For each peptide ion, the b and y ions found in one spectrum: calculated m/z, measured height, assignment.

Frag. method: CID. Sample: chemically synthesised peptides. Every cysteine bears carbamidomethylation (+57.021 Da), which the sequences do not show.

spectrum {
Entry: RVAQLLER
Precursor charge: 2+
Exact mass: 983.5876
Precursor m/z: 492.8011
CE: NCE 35
# MZ	rel. int.	Annotation
175.119	58	y1
228.140	4	b4^2
256.177	4	b2
304.162	4	y2
327.214	4	b3
417.246	6	y3
455.272	23	b4
530.330	8	y4
568.357	44	b5
658.388	8	y5
681.441	54	b6
729.425	44	y6
810.483	100	b7
828.494	46	y7
}

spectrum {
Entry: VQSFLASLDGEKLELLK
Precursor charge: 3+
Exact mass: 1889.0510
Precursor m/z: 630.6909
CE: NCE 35
# MZ	rel. int.	Annotation
228.134	11	b2
315.166	2	b3
465.287	4	y8^2
622.858	2	y11^2
658.377	6	y12^2
714.919	13	y13^2
788.453	28	y14^2
831.969	100	y15^2
895.999	9	y16^2
}

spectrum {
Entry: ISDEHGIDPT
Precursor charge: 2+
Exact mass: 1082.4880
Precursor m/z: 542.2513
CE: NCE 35
# MZ	rel. int.	Annotation
201.123	2	b2
217.118	48	y2
332.145	16	y3
434.196	3	b8^2
442.193	2	y8^2
445.193	2	b4
482.722	13	b9^2
485.709	3	y9^2
502.251	5	y5
582.252	4	b5
639.273	4	b6
752.357	40	b7
768.352	2	y7
867.384	100	b8
883.379	12	y8
964.437	1	b9
970.411	8	y9
}

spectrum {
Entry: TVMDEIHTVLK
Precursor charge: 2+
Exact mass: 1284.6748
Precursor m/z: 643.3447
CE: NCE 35
# MZ	rel. int.	Annotation
201.123	7	b2
260.197	5	y2
332.164	1	b3
359.265	3	y3
420.253	3	y7^2
447.191	2	b4
460.313	16	y4
477.766	4	y8^2
543.287	100	y9^2
570.292	1	b10^2
576.233	3	b5
592.821	8	y10^2
597.372	22	y5
689.317	2	b6
710.456	13	y6
826.376	10	b7
839.499	12	y7
927.424	3	b8
954.525	24	y8
1026.492	6	b9
1085.566	51	y9
1139.577	10	b10
}

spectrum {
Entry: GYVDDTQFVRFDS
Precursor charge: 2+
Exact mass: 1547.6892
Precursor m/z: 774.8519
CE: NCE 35
# MZ	rel. int.	Annotation
221.077	1	y2
320.160	4	b3
368.145	6	y3
435.187	3	b4
524.246	100	y4
550.214	5	b5
557.762	6	y9^2
591.283	21	b10^2
615.275	4	y10^2
623.315	21	y5
651.262	18	b6
664.817	17	b11^2
722.331	81	b12^2
746.341	30	y12^2
779.321	2	b7
898.442	11	y7
926.389	16	b8
999.489	9	y8
1025.457	71	b9
1114.516	5	y9
1181.559	36	b10
1229.543	17	y10
1328.612	9	y11
}